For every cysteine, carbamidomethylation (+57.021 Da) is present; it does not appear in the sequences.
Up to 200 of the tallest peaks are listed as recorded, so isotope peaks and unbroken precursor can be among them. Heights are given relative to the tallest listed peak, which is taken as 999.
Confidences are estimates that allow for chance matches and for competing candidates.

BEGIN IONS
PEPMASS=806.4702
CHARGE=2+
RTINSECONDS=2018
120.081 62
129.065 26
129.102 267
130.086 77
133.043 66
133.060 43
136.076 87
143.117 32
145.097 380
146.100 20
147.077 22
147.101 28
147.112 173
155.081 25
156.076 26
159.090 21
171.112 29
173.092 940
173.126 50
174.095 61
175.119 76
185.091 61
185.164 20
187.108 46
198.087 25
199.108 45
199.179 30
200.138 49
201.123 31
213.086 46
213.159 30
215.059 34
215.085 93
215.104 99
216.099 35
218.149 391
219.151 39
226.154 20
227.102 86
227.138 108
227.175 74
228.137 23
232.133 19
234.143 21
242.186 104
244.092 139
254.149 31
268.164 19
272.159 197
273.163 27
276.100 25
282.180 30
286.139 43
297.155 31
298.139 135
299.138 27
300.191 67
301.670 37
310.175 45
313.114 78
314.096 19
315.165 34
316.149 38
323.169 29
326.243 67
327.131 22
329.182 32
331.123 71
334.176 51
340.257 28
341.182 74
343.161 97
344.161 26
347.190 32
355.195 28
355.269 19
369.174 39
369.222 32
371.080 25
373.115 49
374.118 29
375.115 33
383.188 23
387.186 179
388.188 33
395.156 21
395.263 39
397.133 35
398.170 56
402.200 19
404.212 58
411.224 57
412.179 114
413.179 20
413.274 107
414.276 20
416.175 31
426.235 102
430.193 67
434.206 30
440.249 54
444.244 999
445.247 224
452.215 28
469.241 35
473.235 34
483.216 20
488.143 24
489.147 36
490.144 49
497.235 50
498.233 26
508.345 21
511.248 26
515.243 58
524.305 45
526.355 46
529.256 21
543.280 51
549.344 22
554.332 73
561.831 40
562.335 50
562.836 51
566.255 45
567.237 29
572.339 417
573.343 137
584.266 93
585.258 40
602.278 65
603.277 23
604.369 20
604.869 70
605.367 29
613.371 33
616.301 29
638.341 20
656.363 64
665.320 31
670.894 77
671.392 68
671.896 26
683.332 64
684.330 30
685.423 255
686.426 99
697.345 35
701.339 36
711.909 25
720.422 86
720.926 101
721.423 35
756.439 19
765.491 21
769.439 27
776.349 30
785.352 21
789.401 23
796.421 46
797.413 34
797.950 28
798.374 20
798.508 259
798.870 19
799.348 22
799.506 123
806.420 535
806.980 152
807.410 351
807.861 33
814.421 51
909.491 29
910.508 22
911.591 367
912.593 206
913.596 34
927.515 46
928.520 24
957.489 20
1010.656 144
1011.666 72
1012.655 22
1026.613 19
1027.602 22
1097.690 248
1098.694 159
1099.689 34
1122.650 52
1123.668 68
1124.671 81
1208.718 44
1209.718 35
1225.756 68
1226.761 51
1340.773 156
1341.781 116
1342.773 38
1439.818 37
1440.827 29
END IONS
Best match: TAVDQSVLLLKPEAK
Certainty: 99%
Formula: C72H126N18O23
Calculated mass: 1610.9243 Da
Share of listed intensity explained: 69%
Cleavages seen: 13 of 14
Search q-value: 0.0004
Taxon: Mus musculus
Termini: one end was not made by the enzyme
Order not shown by the fragments: T1-A2
Annotation:
mz,ion
147.112,y1
218.149,y2
347.190,y3
444.244,y4
572.339,y5
685.423,y6
798.508,y7
911.591,y8
1010.656,y9
1097.690,y10
549.344,y10(2+)
1225.756,y11
613.371,y11(2+)
1340.773,y12
670.894,y12(2+)
720.422,y13(2+)
173.092,b2
272.159,b3
387.186,b4
515.243,b5
602.278,b6
701.339,b7
814.421,b8
927.515,b9
129.102,y1-H2O
130.086,y1-NH3
200.138,y2-H2O
201.123,y2-NH3
329.182,y3-H2O
426.235,y4-H2O
554.332,y5-H2O
1208.718,y11-NH3
604.369,y11-H2O(2+)
604.869,y11-NH3(2+)
711.909,y13-NH3(2+)
155.081,b2-H2O
254.149,b3-H2O
369.174,b4-H2O
497.235,b5-H2O
584.266,b6-H2O
683.332,b7-H2O
796.421,b8-H2O
909.491,b9-H2O
145.097,a2
797.950,parent-NH3(2+)
143.117,internal AV-CO
171.112,internal AV
185.164,internal VL-CO
187.108,internal SV
198.087,internal QS-H2O
199.108,internal PE-CO
199.179,internal LL-CO
213.159,internal VL
215.104,internal VD
216.099,internal QS
226.154,internal KP
227.102,internal PE
227.175,internal LL
242.186,internal LK
244.092,internal DQ
282.180,internal SVL-H2O
286.139,internal AVD
297.155,internal QSV-H2O
298.139,internal PEA
300.191,internal SVL
313.114,internal DQS-H2O
315.165,internal QSV
326.243,internal VLL
331.123,internal DQS
340.257,internal LLL
343.161,internal VDQ
355.195,internal KPE
355.269,internal LLK
413.274,internal SVLL
430.193,internal VDQS
146.100,a2 M+1
174.095,b2 M+1
219.151,y2 M+1
273.163,b3 M+1
344.161,internal VDQ M+1
388.188,b4 M+1
414.276,internal SVLL M+1
445.247,y4 M+1
573.343,y5 M+1
603.277,b6 M+1
605.367,y11-NH3(2+) M+1
671.392,y12(2+) M+1
671.896,y12(2+) M+2
684.330,b7-H2O M+1
686.426,y6 M+1
720.926,y13(2+) M+1
721.423,y13(2+) M+2
799.506,y7 M+1
912.593,y8 M+1
913.596,y8 M+2
928.520,b9 M+1
1011.666,y9 M+1
1098.694,y10 M+1
1099.689,y10 M+2
1209.718,y11-NH3 M+1
1226.761,y11 M+1
1341.781,y12 M+1
1342.773,y12 M+2

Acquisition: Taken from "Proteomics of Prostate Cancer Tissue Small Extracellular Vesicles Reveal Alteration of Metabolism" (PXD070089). The sample analysed here came from Mus musculus. Conditions of this sample: material: prostate tissue small extracellular vesicles; extract: ultracentrifugation with iodixanol density cushion. Digestion: trypsin. These are HCD spectra acquired on Q Exactive HF.